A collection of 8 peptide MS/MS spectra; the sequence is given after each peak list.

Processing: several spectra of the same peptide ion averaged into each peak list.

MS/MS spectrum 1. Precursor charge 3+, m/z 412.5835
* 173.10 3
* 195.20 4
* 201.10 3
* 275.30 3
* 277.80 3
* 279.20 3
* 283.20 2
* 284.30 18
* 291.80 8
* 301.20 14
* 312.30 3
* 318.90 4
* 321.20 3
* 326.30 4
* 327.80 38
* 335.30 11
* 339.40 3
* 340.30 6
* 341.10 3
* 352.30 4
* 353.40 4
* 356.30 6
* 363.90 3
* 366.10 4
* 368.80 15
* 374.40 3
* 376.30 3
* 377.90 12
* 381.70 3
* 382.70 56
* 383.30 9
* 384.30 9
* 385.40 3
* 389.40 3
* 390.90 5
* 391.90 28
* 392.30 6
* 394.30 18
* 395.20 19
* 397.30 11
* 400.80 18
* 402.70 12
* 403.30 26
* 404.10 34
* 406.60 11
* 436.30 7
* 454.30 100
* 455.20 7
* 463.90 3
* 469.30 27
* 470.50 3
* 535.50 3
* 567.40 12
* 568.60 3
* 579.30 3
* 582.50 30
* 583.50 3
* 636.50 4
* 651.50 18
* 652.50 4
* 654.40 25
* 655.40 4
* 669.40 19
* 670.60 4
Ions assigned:
454.30  y4
327.80  y6++
582.50  b5
391.90  b7++
469.30  b4
654.40  y6
669.40  b6
651.50  b6-H2O
284.30  y5++
567.40  y5
335.30  b6++
406.60  p-H2O+++
397.30  y3
384.30  y7++
291.80  b5++
455.20  y4 iso1
436.30  y4-H2O
356.30  b3
670.60  b6 iso1
655.40  y6 iso1
568.60  y5 iso1
583.50  b5 iso1
Best match: KNILISIGSYK, 0.99
Monoisotopic mass: 1234.7285 Da | Intensity explained: 54%

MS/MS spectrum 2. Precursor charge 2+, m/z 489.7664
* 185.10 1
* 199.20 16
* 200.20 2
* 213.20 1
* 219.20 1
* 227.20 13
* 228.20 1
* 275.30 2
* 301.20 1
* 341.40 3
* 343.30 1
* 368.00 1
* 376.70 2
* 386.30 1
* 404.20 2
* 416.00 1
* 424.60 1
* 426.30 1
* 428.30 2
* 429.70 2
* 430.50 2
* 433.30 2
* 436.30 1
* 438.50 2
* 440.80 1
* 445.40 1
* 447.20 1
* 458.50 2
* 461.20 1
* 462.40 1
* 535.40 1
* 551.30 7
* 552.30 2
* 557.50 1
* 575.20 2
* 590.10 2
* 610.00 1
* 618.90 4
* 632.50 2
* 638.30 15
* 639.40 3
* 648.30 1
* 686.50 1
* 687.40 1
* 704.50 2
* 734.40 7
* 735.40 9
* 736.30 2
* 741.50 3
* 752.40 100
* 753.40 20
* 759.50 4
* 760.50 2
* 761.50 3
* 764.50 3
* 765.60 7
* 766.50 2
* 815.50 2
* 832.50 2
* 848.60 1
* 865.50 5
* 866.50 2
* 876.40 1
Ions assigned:
752.40  y6
753.40  y6 iso1
199.20  a2
638.30  y5
227.20  b2
735.40  y6-NH3
734.40  y6-H2O
551.30  y4
865.50  y7
341.40  b3
639.40  y5 iso1
404.20  y3
736.30  y6-NH3 iso1
552.30  y4 iso1
866.50  y7 iso1
Best match: LLNSFEQK, 0.99
Monoisotopic mass: 977.5182 Da | Intensity explained: 71%

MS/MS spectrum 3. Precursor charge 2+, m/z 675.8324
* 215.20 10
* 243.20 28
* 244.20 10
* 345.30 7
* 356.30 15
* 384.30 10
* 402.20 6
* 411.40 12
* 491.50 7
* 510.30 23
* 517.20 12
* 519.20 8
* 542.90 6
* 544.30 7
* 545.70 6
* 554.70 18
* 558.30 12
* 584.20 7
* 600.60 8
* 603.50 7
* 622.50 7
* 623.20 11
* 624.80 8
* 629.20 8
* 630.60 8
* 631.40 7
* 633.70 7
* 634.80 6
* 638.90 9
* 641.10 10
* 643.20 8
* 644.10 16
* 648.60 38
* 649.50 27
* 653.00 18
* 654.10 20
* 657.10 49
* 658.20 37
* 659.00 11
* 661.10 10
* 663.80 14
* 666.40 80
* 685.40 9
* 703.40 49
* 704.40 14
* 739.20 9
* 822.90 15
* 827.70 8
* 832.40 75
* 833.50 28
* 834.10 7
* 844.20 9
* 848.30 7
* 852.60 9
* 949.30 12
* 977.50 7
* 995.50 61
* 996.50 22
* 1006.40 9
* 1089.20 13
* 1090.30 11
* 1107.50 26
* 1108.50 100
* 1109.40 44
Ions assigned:
1108.50  y9
666.40  p-H2O++
832.40  y7
995.50  y8
703.40  y6
1109.40  y9 iso1
243.20  b2
833.50  y7 iso1
1107.50  b9
996.50  y8 iso1
356.30  b3
704.40  y6 iso1
517.20  y5
244.20  y2
215.20  a2
384.30  y4-H2O
685.40  y6-H2O
1006.40  b8
519.20  b4
977.50  y8-H2O
345.30  y3
402.20  y4
Best match: LELYEWDGTPK, 0.99
Monoisotopic mass: 1349.6503 Da | Intensity explained: 54%

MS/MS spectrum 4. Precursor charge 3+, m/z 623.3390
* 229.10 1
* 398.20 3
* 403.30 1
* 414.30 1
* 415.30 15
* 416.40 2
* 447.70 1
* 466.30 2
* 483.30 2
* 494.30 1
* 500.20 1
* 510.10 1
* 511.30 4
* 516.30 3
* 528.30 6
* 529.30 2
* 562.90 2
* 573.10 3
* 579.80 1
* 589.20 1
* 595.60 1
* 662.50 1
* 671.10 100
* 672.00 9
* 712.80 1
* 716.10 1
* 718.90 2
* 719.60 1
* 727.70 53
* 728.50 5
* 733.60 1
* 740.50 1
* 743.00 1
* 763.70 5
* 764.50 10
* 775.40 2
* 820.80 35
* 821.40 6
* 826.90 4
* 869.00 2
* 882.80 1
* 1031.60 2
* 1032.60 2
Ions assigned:
671.10  y12++
727.70  y13++
820.80  y14++
415.30  b3
528.30  b4
511.30  b4-NH3
398.20  b3-NH3
516.30  y9++
573.10  y10++
416.40  b3 iso1
529.30  b4 iso1
Best match: NNWLPVLPELRTSNSK, 0.90
Monoisotopic mass: 1866.9952 Da | Intensity explained: 75%

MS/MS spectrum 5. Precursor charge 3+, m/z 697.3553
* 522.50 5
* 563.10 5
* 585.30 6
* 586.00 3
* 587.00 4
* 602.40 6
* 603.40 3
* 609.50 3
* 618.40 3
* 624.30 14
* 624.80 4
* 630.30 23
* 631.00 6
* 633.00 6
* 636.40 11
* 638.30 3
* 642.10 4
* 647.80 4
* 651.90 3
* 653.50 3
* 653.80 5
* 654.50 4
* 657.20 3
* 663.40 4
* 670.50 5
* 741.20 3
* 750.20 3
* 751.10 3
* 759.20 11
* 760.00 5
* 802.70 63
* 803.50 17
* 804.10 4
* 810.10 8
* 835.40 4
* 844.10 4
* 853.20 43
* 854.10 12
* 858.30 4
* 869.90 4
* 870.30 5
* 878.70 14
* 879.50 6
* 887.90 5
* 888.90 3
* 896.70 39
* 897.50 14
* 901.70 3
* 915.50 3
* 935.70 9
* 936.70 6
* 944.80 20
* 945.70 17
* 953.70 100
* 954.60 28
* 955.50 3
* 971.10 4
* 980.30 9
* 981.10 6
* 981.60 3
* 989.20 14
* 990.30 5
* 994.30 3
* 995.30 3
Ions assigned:
953.70  y17++
802.70  y14++
853.20  y15++
896.70  y16++
989.20  y18++
759.20  y13++
602.40  y5
603.40  y5 iso1
Best match: LANSTSQSEEARTITAWPK, 0.99
Monoisotopic mass: 2089.0440 Da | Intensity explained: 43%

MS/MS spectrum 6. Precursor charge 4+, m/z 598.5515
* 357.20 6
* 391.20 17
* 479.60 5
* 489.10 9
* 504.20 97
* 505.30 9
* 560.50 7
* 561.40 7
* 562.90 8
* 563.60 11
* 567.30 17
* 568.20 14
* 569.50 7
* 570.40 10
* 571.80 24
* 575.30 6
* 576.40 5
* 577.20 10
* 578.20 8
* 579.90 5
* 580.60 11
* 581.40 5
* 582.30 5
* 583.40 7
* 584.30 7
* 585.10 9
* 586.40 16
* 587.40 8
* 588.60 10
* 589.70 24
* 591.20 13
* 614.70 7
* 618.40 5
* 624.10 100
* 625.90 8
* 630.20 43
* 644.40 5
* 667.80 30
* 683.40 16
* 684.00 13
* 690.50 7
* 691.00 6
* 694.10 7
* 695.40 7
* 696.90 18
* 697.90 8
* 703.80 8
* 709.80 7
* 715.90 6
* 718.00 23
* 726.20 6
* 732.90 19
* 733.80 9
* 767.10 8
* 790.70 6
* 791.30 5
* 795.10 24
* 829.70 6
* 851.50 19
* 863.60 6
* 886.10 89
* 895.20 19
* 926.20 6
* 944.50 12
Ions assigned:
504.20  y4
886.10  b17-H2O++
630.20  b18+++
667.80  b19+++
795.10  b15++
718.00  b13++
851.50  b16++
895.20  b17++
696.90  b20+++
391.20  y3
586.40  y5-NH3
944.50  b18++
505.30  y4 iso1
587.40  y5-NH3 iso1
644.40  b12++
Best match: LSLHDGHDHGAFFPGLSVISER, 0.90
Monoisotopic mass: 2390.1767 Da | Intensity explained: 45%

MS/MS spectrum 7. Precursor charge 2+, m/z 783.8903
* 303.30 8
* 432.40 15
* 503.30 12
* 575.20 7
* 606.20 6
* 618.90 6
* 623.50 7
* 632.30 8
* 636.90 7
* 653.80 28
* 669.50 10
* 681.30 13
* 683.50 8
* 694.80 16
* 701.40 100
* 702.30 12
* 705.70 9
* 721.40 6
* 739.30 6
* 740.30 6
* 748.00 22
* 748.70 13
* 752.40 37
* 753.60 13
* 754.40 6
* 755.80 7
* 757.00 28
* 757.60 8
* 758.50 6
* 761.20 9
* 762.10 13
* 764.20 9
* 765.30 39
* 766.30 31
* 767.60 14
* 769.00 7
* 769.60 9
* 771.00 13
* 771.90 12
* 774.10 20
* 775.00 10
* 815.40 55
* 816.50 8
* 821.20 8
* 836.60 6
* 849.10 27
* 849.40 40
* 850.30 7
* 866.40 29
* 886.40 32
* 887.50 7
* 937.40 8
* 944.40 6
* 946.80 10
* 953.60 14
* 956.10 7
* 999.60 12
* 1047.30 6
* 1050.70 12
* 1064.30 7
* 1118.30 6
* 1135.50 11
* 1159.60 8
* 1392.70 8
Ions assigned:
701.40  y6
815.40  y7
849.40  b7-NH3
752.40  b6
886.40  y8
866.40  b7
653.80  y11++
432.40  y3
753.60  b6 iso1
681.30  b5
503.30  y4
999.60  y9
702.30  y6 iso1
1135.50  b10
1392.70  b12
303.30  y2
1159.60  y10
816.50  y7 iso1
850.30  b7-NH3 iso1
887.50  y8 iso1
Best match: LFFC[Carbamidomethyl]LANPTAEQR, 0.99
Monoisotopic mass: 1565.7660 Da | Intensity explained: 48%

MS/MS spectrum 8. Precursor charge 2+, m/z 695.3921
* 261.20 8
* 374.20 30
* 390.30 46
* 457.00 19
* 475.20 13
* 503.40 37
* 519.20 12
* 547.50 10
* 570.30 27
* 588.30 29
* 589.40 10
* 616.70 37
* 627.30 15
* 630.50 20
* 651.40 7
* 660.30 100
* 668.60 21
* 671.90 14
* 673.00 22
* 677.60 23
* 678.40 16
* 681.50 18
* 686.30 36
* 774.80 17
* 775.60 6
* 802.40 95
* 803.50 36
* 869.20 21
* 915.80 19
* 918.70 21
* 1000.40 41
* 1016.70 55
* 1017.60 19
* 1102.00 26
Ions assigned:
802.40  y7
1016.70  y9
390.30  y3
616.70  y5
503.40  y4
803.50  y7 iso1
686.30  p-H2O++
374.20  b3
588.30  b5
570.30  b5-H2O
915.80  y8
1017.60  y9 iso1
475.20  b4
589.40  b5 iso1
261.20  b2
Best match: M[Oxidation]LITIGELLTNR, 0.99
Monoisotopic mass: 1388.7697 Da | Intensity explained: 54%

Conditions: The biological material was derived from Schizosaccharomyces pombe. For these spectra the fragmentation method was CID. Fragments were measured at unit resolution, so match them within 0.5 m/z.